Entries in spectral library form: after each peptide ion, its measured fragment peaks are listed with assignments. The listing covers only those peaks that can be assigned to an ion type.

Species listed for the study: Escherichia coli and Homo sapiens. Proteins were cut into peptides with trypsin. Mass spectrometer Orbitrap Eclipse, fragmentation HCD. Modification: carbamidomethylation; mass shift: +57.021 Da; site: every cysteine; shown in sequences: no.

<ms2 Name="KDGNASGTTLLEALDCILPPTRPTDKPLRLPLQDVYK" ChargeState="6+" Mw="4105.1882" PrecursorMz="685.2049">
<peak_mz>129.102 130.086 136.076 147.113 157.134 173.092 185.128 187.144 199.180 201.087 201.124 215.139 227.103 227.175 229.118 243.134 246.127 274.122 276.065 296.161 300.155 310.176 314.171 357.165 389.149 407.689 409.245 427.255 464.231 486.231 502.232 573.267 594.296 713.076 713.324 713.408 731.331 735.446 745.427 783.121 814.368 820.815 821.151 832.380 874.159 874.493 912.501 927.451 945.461 950.194 950.530 973.875 1016.890 1054.586 1058.544 1117.635</peak_mz>
<RelativeIntensity>0.12 0.03 0.07 0.06 0.06 0.03 0.03 0.06 0.07 0.05 0.03 0.10 0.05 0.04 0.04 0.11 0.04 0.05 0.09 0.03 0.03 0.10 0.11 0.03 0.12 0.12 0.04 0.03 0.06 0.05 0.03 0.06 0.05 0.07 0.04 0.10 0.05 0.32 1.00 0.31 0.13 0.11 0.21 0.18 0.12 0.22 0.21 0.06 0.21 0.06 0.14 0.10 0.03 0.10 0.05 0.06</RelativeIntensity>
<annotation>"y1-H2O" "y1-NH3" "imm Y" "y1" "int AL-CO" "int EA-CO" "int AL" "int TL-CO" "int LL-CO" "int EA" "int LD-CO" "int TL" "b2-NH3" "int LL" "int LD" "int LE" "int CI-CO" "int CI" "int DC" "int PPT" "int ALD" "y2" "int LEA" "b8-H2O²⁺" "int LDC" "b9-H2O²⁺" "y3" "int LLEA" "b10-H2O²⁺" "b5" "int LDCI" "b6" "b12²⁺" "y18³⁺" "b8-H2O" "y18³⁺ isotope" "b8" "y12²⁺" "y19³⁺" "y20³⁺" "b9-H2O" "y21³⁺" "y21³⁺ isotope" "b9" "y22³⁺" "y22³⁺ isotope" "y23³⁺" "b10-H2O" "b10" "y24³⁺" "y24³⁺ isotope" "y25³⁺" "y26³⁺" "y27³⁺" "b11" "y19²⁺"</annotation>
</ms2>
Confidence: confident